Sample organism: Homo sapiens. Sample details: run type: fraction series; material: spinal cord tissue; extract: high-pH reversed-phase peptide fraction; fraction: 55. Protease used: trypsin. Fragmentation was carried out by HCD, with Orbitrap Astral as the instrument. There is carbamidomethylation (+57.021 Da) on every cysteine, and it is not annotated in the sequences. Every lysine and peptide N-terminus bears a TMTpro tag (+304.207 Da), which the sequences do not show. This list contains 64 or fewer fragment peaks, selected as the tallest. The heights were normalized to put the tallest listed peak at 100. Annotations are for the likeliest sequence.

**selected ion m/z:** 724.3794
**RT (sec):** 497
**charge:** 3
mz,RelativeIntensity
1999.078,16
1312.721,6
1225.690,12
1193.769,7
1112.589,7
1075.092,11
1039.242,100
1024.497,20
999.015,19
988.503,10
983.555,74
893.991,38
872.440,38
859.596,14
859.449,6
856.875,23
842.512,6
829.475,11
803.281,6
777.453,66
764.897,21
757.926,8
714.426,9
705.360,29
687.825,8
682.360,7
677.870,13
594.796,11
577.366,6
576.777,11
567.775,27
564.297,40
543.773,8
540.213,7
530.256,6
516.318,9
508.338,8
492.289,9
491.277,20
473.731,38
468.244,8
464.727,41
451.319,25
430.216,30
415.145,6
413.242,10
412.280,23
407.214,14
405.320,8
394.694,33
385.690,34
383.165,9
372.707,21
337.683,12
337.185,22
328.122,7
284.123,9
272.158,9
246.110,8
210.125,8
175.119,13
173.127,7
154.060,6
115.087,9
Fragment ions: y1 175.119 | int. SAS 246.110 | int. EPG 284.123 | b5-H2O^2 385.690 | b5^2 394.694 | int. AELV 413.242 | b6^2 430.216 | b7-H2O^2 464.727 | int. PGELA 468.244 | b7^2 473.731 | y9^2 492.289 | y4 516.318 | b3 564.297 | b9^2 594.796 | y7 829.475 | y9 983.555 | b17^2 999.015 | y10 1112.589 | y11 1225.690 | y12 1312.721
Peptide candidates:
  GSDHSASLEPGELAELVR | high, 99%
Mods: only the fixed ones | Calculated monoisotopic mass: 2170.1191 Da | Mass error: -1.2 ppm | Intensity explained: 36% | Bonds covered: 9 of 17